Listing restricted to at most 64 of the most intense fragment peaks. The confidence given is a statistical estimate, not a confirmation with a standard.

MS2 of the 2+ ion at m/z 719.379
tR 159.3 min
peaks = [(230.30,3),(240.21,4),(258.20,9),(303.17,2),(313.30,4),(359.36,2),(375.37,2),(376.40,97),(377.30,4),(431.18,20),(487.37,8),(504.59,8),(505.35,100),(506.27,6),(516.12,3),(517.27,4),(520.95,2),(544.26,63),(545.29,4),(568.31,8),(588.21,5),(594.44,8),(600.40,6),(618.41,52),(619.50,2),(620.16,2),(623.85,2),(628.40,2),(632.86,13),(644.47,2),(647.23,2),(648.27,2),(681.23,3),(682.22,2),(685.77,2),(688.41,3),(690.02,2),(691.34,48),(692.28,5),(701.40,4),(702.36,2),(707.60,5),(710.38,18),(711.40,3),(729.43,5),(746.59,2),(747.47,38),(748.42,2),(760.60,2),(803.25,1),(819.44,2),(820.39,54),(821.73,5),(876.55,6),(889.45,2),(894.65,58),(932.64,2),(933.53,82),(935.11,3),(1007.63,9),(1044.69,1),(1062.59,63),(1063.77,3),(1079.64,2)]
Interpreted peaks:
376.40  y1
505.35  y2
618.41  y3
747.47  y4
894.65  y5
1007.63  y6
504.59  y6^2
568.31  y7^2
632.86  y8^2
303.17  b2
431.18  b3
544.26  b4
691.34  b5
820.39  b6
933.53  b7
1062.59  b8
359.36  y1-17
487.37  y2-18
600.40  y3-18
729.43  y4-18
876.55  y5-18
710.38  parent-18^2
377.30  y1 iso1
506.27  y2 iso1
545.29  b4 iso1
619.50  y3 iso1
692.28  b5 iso1
748.42  y4 iso1
1063.77  b8 iso1
Match: [Acetyl]-MEQLFELEK[TMT6plex] [secure, 99%]
Modified residues: acetylation on the N-terminus and a TMT 6/10/11-plex tag on K9
Theoretical neutral mass: 1436.7424 Da
Cleavages seen: 8 of 8
From protein: Uncharacterized protein (PAPYR_8676, A0ABQ8UEP6)
Location: 1-9
Organism: Paratrimastix pyriformis

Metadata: The specimen is from Paratrimastix pyriformis. Recorded for this sample: material: cells; tmt channels: differential centrifugation subcellular fractions (LOPIT). Peptides were generated by digestion with trypsin. Note that the data were acquired on Orbitrap Fusion with CID fragmentation. Fragment m/z values are accurate only to about 0.5.